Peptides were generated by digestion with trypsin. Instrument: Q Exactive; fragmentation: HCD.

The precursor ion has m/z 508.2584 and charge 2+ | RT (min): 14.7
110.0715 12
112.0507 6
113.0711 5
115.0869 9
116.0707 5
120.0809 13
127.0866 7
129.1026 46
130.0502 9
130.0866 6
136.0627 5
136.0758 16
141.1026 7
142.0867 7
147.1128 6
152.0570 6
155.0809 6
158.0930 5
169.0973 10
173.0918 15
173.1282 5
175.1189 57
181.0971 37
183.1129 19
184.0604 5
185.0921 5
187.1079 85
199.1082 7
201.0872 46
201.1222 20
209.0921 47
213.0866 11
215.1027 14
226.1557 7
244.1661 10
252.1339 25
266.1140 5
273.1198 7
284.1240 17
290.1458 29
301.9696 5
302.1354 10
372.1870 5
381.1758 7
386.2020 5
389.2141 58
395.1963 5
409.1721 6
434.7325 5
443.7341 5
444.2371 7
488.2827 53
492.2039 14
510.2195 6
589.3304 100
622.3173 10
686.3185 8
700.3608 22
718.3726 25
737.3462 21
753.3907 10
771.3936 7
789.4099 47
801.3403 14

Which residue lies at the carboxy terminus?
The residue is arginine (R).

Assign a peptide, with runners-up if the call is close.
EPAETVVDR, very high, 99%

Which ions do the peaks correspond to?
mz,ion
589.33,y5
187.11,int VD-CO
389.21,y3
175.12,y1
488.28,y4
789.41,y7
209.09,b2-H2O
201.09,int AE
290.15,y2
718.37,y6
700.36,y6-H2O
201.12,int TV
183.11,int TV-H2O
284.12,int AET-H2O
173.09,int AE-CO
215.10,int VD
302.14,int AET
169.10,int PA
141.10,int PA-CO
199.11,a2
771.39,y7-H2O
273.12,y2-NH3
510.22,b5-H2O
409.17,b4-H2O
372.19,y3-NH3
443.73,y8^2
173.13,int TV-CO
386.20,y7-H2O^2
158.09,y1-NH3
434.73,y8-H2O^2

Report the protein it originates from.
Eukaryotic translation initiation factor 3 subunit B (PRT1, A0A2J8DTU9), residues 188 to 196.

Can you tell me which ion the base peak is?
The peak at m/z 589.3304 comes from y5, that is, the last 5 residues (TVVDR), charge 1+.